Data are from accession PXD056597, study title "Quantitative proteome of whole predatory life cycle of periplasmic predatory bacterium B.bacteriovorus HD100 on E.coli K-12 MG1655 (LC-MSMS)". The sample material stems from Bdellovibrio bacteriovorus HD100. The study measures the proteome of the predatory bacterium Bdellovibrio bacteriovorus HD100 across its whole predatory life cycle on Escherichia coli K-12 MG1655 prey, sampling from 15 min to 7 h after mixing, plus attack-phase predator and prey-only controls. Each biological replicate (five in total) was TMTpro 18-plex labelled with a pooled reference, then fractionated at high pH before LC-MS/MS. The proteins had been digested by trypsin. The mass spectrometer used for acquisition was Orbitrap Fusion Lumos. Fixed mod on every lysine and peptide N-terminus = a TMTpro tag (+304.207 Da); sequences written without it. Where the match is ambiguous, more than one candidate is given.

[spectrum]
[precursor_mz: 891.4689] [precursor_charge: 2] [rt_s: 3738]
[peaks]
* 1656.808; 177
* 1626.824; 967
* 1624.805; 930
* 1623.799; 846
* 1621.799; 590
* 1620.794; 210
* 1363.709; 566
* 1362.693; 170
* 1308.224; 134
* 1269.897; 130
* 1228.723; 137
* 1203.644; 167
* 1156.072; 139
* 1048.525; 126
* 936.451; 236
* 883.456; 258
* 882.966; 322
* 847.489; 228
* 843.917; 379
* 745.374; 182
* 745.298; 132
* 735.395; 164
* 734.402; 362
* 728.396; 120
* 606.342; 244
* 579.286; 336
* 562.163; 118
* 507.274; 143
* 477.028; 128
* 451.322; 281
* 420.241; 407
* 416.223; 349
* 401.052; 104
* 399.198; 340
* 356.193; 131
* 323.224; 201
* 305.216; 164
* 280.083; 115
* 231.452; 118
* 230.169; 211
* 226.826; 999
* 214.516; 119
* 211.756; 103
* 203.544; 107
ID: DSVQILNEYPGSR
Probability correct: 0.99
Modified residues: only the fixed ones | Molecular formula: C71[13C]7H125N19[15N]2O26 | Cleavages seen: 7 of 12 | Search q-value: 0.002 | Protein match: Putative soluble lytic transglycosylase (mltE, Q6MNV6) | Observed mass: 1780.923 Da | Residues the ladder does not order: L6-E8, P10-R13
What each peak is: 305.216 is whole tag; 399.198 is y4-NH3; 416.223 is y4; 420.241 is b1; 507.274 is b2; 579.286 is y5; 606.342 is b3; 734.402 is b4; 847.489 is b5; 882.966 is parent-NH3 2+; 1048.525 is y9; 1203.644 is b8; 1362.693 is y12